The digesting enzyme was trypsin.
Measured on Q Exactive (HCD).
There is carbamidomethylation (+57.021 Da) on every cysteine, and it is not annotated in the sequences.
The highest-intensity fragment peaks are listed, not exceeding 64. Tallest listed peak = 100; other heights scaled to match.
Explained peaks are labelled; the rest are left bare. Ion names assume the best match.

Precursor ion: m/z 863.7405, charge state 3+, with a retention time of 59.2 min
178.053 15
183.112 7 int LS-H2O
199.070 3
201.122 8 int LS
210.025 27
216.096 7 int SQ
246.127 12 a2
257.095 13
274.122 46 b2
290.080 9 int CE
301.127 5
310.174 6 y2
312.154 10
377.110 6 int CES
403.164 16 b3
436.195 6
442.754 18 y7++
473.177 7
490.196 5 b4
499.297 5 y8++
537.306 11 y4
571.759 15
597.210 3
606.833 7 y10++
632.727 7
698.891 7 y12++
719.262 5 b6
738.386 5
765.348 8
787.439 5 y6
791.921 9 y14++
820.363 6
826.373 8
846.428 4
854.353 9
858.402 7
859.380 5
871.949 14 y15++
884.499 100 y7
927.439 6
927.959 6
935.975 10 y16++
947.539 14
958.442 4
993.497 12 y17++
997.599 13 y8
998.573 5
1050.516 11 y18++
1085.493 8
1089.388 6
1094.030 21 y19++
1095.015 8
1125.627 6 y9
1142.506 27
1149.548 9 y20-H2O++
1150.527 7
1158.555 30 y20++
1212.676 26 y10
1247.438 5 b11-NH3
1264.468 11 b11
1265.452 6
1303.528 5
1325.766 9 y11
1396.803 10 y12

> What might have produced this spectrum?
LCESNDQCGEALSQIPHLNLYK
Conf.: 99%

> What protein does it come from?
Zinc finger protein 555 (ZNF555, Q8NEP9), residues 113 to 134.

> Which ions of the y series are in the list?
y2, y4, y6, y7, y8, y9, y10, y11, y12, y14, y15, y16, y17, y18, y19 and y20.

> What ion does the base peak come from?
The ion y7 accounts for m/z 884.499: the last 7 residues (PHLNLYK), charge 1+.

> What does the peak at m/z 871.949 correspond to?
m/z 871.949 is assigned as y15++, that is, the last 15 residues (CGEALSQIPHLNLYK), charge 2+.